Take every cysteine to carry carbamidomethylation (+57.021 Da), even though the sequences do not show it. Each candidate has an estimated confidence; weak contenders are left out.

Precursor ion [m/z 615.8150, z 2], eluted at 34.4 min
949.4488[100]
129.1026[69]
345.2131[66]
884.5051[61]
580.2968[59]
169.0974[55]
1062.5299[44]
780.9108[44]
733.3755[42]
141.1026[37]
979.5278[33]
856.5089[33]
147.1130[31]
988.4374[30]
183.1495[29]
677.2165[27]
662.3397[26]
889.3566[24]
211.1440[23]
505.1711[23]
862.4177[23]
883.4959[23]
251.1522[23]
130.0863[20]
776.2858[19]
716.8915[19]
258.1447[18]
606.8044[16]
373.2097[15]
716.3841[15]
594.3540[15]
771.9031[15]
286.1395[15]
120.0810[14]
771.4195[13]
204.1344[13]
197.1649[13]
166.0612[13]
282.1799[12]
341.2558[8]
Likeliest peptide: APLSEAGDLTEK
Probability correct: 99%
Alternative assignments: none in contention
Molecular formula: C52H87N13O21
Calculated mass: 1229.6139 Da
Error: +1.2 ppm
Intensity explained: 53%
Backbone bonds with an ion: 7 of 11
Observed mass: 1229.615 Da
Identified fragments: 147.1130 y1 +K | 662.3397 y6 | 733.3755 y7 +A | 862.4177 y8 +E | 949.4488 y9 +S | 1062.5299 y10 +L | 580.2968 y11^2+ +P | 169.0974 b2 +AP | 282.1799 b3 +L | 129.1026 y1-H2O | 130.0863 y1-NH3 | 258.1447 y2-H2O | 141.1026 a2 | 606.8044 precursor-H2O^2+ | 183.1495 internal PL-CO | 211.1440 internal PL | 286.1395 internal GDL

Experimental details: Species: Homo sapiens. Fragmentation method: HCD.